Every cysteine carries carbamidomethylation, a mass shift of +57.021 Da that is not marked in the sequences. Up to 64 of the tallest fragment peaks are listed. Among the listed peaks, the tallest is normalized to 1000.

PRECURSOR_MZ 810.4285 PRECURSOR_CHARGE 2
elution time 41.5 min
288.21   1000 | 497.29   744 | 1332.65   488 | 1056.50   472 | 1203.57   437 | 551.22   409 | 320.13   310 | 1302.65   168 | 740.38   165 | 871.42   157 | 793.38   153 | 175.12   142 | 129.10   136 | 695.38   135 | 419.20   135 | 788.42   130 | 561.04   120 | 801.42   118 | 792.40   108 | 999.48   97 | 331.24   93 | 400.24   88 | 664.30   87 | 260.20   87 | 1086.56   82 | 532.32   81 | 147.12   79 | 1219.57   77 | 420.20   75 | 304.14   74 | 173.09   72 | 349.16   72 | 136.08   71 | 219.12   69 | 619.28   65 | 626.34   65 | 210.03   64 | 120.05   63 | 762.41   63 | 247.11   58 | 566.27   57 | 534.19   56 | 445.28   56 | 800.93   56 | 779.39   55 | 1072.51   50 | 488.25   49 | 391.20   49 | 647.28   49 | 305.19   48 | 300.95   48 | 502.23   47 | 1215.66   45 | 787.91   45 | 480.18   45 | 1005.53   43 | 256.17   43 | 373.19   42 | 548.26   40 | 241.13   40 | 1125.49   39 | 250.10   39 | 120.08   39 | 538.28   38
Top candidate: TRDEILSTTAEDIR
Chance of being right: 90%
Molecular formula: C66H114N20O27 | Calculated mass: 1618.8162 Da | Cleavages seen: 5 of 13 | Precursor neutral mass: 1618.842 Da | Stretches of unproven order: T1-D3, L6-D12
Interpreted peaks: y2 at 288.21 | b12 at 1332.65 | y1 at 175.12 | parent-H2O++ at 801.42 | b4 at 502.23 | y9 at 1005.53 | b3 at 373.19 | b2-NH3 at 241.13
Probable second peptide in the scan: TAM(ox)VFGQMNEPPGAR (2+), giving b2 at 173.09 | b3 at 320.13 | y4 at 400.24 | b4 at 419.20 | y5 at 497.29 | b5 at 566.27 | y6 at 626.34 | y7 at 740.38 | y8 at 871.42 | y9 at 999.48 | y10 at 1056.50 | b10 at 1125.49 | y11 at 1203.57 | y12 at 1302.65

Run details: Experimental condition: material: bacterial cells; medium: meat simulation medium; time: exponential growth phase. The proteins were cleaved with trypsin. Peptides were fragmented with HCD and the spectra were recorded on Q Exactive HF-X.